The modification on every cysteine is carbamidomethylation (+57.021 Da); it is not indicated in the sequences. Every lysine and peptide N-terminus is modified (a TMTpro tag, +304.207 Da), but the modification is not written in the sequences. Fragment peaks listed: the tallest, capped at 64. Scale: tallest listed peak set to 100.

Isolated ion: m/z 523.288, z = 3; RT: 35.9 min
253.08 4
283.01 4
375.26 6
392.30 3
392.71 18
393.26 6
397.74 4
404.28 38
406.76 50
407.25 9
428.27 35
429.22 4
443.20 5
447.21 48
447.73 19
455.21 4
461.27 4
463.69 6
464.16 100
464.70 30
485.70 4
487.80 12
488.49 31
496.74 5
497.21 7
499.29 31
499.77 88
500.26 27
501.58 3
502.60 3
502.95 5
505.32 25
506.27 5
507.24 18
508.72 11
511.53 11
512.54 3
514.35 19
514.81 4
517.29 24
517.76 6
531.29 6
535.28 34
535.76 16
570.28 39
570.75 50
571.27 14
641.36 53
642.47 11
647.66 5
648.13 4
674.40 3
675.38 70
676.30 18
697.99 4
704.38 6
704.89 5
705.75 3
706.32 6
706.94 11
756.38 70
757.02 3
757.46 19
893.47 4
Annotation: b(5)++ (406.76); y(4) (428.27); y(4) M+1 (429.22); y(9)++ (447.21); b(6)++ (464.16); y(5) (499.29); b(7)++ (499.77); b(2) (507.24); precursor-H2O+++ (517.29); y(11)++ (531.29); b(8)++ (535.28); y(6) (570.28); b(9)++ (570.75); y(7) (641.36); y(7) M+1 (642.47); b(4) (675.38); b(4) M+1 (676.30); y(8) (756.38); y(9) (893.47)
Match: TTPAHDAAAPGVR
P(correct): 0.99
PTMs: only the fixed ones; Theoretical neutral mass: 1566.8439 Da; Share of listed intensity explained: 63%; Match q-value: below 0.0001; Organism: Streptomyces formicae; Residues the ladder does not order: T1-T2, P3-A4, P10-R13

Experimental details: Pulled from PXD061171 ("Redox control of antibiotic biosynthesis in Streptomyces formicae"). Species sampled: Streptomyces formicae. Sample conditions: material: whole-cell biomass; medium: SFM agar; time: 5 days growth. The enzyme used for digestion was trypsin. MS/MS on Orbitrap Eclipse, fragmentation by CID. Fragment m/z values are accurate only to about 0.5.